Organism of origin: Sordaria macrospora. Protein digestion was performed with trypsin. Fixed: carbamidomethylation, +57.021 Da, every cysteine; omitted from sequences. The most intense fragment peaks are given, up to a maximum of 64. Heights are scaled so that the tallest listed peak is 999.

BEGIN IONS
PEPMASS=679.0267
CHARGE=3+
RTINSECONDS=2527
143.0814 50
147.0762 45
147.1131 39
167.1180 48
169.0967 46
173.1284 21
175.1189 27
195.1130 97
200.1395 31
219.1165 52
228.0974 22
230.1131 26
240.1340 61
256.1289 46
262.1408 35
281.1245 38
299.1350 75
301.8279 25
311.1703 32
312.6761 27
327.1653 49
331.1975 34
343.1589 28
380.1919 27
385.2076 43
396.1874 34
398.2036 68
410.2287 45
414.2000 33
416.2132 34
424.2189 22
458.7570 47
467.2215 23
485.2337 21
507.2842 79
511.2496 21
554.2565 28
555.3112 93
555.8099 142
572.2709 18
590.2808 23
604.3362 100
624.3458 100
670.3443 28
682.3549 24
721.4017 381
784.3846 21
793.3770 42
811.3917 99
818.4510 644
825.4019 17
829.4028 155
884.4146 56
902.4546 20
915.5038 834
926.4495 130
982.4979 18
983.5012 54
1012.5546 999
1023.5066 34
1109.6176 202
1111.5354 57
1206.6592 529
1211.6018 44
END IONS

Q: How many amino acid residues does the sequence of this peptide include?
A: 22 residues long.

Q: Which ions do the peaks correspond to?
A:
| m/z | ion |
|---|---|
| 1012.5546 | y10 |
| 915.5038 | y9 |
| 818.4510 | y8 |
| 1206.6592 | y12 |
| 721.4017 | y7 |
| 1109.6176 | y11 |
| 829.4028 | b10 |
| 926.4495 | b11 |
| 624.3458 | y6 |
| 811.3917 | b10-H2O |
| 195.1130 | int(PP) |
| 555.3112 | y11^2 |
| 299.1350 | b4-H2O |
| 398.2036 | b5-H2O |
| 240.1340 | int(PAA) |
| 143.0814 | b2 |
| 327.1653 | int(SPAA) |
| 167.1180 | int(PP-CO) |
| 169.0967 | int(PA) |
| 256.1289 | int(SPA) |
| 416.2132 | b5 |
| 1023.5066 | b12 |
| 343.1589 | int(SSPA) |
| 312.6761 | y6^2 |
| 175.1189 | y1 |
| 230.1131 | b3 |
| 590.2808 | b7 |
| 485.2337 | b6-H2O |
| 572.2709 | b7-H2O |

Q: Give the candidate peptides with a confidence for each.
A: AASSVSSPAAPPPPPPPSAPPR
Probability: 99%

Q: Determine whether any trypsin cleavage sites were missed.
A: Zero missed sites.